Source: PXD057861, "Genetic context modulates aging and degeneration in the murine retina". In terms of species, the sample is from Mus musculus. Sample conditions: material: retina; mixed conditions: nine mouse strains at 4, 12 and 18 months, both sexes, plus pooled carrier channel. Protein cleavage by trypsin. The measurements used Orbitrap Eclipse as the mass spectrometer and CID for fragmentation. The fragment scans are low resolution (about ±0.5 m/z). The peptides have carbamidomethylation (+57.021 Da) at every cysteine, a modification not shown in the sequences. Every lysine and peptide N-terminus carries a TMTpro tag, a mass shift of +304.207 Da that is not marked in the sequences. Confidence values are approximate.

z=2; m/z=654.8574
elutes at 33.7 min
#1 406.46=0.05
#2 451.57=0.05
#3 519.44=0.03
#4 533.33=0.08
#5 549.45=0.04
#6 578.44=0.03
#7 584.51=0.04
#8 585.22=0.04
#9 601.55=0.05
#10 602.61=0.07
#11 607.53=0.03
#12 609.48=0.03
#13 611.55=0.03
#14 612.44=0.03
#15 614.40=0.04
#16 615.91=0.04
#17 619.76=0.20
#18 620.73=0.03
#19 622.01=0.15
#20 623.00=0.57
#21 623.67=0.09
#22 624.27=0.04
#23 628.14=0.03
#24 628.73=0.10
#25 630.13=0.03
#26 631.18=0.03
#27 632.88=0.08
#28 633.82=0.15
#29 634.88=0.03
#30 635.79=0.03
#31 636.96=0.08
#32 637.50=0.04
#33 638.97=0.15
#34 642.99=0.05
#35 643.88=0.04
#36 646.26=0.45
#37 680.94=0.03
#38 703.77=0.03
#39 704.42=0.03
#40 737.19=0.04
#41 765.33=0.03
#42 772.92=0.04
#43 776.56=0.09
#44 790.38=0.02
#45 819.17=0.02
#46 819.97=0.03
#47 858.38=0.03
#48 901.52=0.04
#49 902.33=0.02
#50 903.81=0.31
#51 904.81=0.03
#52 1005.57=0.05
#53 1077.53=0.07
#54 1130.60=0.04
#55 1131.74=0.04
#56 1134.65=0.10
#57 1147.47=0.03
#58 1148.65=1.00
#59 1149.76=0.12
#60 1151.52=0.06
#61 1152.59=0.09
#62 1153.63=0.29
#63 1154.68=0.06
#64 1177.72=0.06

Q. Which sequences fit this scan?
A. TLQEQTER, 0.98

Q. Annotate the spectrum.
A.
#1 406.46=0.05 b1
#2 451.57=0.05 ?
#3 519.44=0.03 b2
#4 533.33=0.08 y4
#5 549.45=0.04 ?
#6 578.44=0.03 ?
#7 584.51=0.04 ?
#8 585.22=0.04 ?
#9 601.55=0.05 ?
#10 602.61=0.07 ?
#11 607.53=0.03 ?
#12 609.48=0.03 ?
#13 611.55=0.03 ?
#14 612.44=0.03 ?
#15 614.40=0.04 ?
#16 615.91=0.04 ?
#17 619.76=0.20 ?
#18 620.73=0.03 ?
#19 622.01=0.15 ?
#20 623.00=0.57 ?
#21 623.67=0.09 ?
#22 624.27=0.04 ?
#23 628.14=0.03 ?
#24 628.73=0.10 ?
#25 630.13=0.03 ?
#26 631.18=0.03 ?
#27 632.88=0.08 ?
#28 633.82=0.15 ?
#29 634.88=0.03 ?
#30 635.79=0.03 ?
#31 636.96=0.08 ?
#32 637.50=0.04 ?
#33 638.97=0.15 ?
#34 642.99=0.05 ?
#35 643.88=0.04 ?
#36 646.26=0.45 parent-H2O^2+
#37 680.94=0.03 ?
#38 703.77=0.03 ?
#39 704.42=0.03 ?
#40 737.19=0.04 ?
#41 765.33=0.03 ?
#42 772.92=0.04 ?
#43 776.56=0.09 b4
#44 790.38=0.02 y6
#45 819.17=0.02 ?
#46 819.97=0.03 ?
#47 858.38=0.03 ?
#48 901.52=0.04 ?
#49 902.33=0.02 ?
#50 903.81=0.31 y7
#51 904.81=0.03 y7 13C
#52 1005.57=0.05 b6
#53 1077.53=0.07 ?
#54 1130.60=0.04 ?
#55 1131.74=0.04 ?
#56 1134.65=0.10 b7
#57 1147.47=0.03 ?
#58 1148.65=1.00 ?
#59 1149.76=0.12 ?
#60 1151.52=0.06 ?
#61 1152.59=0.09 ?
#62 1153.63=0.29 ?
#63 1154.68=0.06 ?
#64 1177.72=0.06 ?

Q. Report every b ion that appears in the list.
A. b1, b2, b4, b6 and b7.

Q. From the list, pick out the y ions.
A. y4, y6 and y7.

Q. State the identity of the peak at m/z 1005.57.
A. At m/z 1005.57: b6, corresponding to the first 6 residues (TLQEQT), charge 1+.

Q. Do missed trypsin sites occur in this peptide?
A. Missed sites: 0.